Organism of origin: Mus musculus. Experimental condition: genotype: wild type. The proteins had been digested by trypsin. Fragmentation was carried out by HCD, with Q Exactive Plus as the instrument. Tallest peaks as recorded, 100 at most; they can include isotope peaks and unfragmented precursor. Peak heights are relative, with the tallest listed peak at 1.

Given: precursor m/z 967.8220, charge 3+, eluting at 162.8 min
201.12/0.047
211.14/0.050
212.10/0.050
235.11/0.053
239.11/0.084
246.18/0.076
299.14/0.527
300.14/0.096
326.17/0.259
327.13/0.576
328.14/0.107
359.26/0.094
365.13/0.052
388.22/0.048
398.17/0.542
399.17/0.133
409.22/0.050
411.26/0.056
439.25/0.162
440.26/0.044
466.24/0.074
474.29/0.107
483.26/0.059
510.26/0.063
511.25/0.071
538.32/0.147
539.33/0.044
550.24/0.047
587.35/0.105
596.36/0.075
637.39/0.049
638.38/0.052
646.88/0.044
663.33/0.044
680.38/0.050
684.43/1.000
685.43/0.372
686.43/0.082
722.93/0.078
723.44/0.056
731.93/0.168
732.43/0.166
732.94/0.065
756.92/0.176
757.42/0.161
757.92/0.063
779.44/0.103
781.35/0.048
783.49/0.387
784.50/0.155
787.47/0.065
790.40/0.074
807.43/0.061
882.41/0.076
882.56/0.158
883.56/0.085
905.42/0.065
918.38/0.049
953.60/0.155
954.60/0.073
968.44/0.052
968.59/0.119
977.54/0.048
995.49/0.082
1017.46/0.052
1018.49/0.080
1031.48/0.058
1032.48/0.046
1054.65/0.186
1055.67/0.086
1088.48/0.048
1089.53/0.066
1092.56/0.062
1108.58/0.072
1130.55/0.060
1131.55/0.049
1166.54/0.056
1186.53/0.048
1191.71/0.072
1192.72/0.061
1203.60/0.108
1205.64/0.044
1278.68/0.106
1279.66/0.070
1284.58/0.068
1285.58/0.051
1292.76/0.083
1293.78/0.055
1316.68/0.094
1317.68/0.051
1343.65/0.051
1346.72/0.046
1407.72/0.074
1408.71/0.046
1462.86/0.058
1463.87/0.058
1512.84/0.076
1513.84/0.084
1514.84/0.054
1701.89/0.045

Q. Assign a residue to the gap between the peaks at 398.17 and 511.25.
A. Difference 113.08, in line with leucine or isoleucine (L/I) (residue mass 113.08).

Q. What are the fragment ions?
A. 684.43 y6+; 327.13 b2+; 398.17 b3+; 299.14 a2+; 783.49 y7+; 685.43 y6+ iso1; 326.17 int(PLD); 1054.65 y10+; 731.93 y14++; 732.43 y14++ iso1; 439.25 int(PLDL); 882.56 y8+; 784.50 y7+ iso1; 953.60 y9+; 538.32 int(PLDLV); 399.17 b3+ iso1; 474.29 y4+; 328.14 b2+ iso1; 587.35 y11-H2O++; 300.14 a2+ iso1; 359.26 y3+; 883.56 y8+ iso1; 239.11 int(TH); 1292.76 y12+; 686.43 y6+ iso2; 722.93 y14-H2O++; 246.18 y2+; 596.36 y11++; 954.60 y9+ iso1; 1191.71 y11+; 511.25 b4+; 1279.66 y25-NH3++; 732.94 y14++ iso2; 1192.72 y11+ iso1; 807.43 y15++; 483.26 a4+; 1463.87 y14+ iso1; 1462.86 y14+; 235.11 int(YA); 365.13 int(C[+57.0215]GF); 409.22 int(GLTH); 211.14 int(PL); 1088.48 b10+; 201.12 int(LS); 539.33 int(PLDLV) iso1; 440.26 int(PLDL) iso1; 646.88 y12++

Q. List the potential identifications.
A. {"YYALC[+57.0215]GFGGVLSC[+47.9847]GLTHTAVVPLDLVK": "fairly high"}